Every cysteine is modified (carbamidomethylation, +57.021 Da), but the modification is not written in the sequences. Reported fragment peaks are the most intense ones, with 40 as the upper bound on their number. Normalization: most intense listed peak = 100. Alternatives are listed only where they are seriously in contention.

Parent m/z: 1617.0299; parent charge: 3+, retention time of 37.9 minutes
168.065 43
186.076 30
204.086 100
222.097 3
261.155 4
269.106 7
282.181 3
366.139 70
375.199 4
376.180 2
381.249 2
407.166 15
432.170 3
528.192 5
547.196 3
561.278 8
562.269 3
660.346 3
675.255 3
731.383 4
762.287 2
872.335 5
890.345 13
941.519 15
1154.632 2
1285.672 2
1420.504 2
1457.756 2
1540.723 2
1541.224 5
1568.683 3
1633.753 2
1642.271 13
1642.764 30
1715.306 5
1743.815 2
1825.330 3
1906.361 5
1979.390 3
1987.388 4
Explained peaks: HexNAc-2H2O 168.065, HexNAc-H2O 186.076, HexNAc 204.086, y3 261.155, b2 269.106, int(PIA) 282.181, HexHexNAc 366.139, y4 375.199, int(VPIA) 381.249, b3 432.170, Hex2HexNAc 528.192, b4 547.196, y5 561.278, y6 660.346, b5 675.255, y7 731.383, b6 762.287, b7-H2O 872.335, b7 890.345, y9 941.519, y11 1154.632, y12 1285.672, y14 1457.756, Y0^2+ 1540.723, Y0^2+ isotope 1541.224, Y1^2+ 1642.271, Y1^2+ isotope 1642.764, Y2^2+ 1743.815
Putative IDs:
- MHYDQSQPPYYN(HexNAc4Hex5Fuc1)VTAMNVPIAVWNGGK, 0.90
Modified residues: an N-glycan of composition HexNAc4Hex5Fuc1 on N12 | Molecular formula: C207H314N40O89S2 | Mass error: -0.8 ppm | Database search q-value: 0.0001 | Observed mass: 4848.068 Da | Stretches of unproven order: M1-H2, P8-V13, T14-A15, N17-V18, P19-I20, G25-K27

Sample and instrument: The proteins were cleaved with trypsin. Tandem mass spectra were obtained by HCD.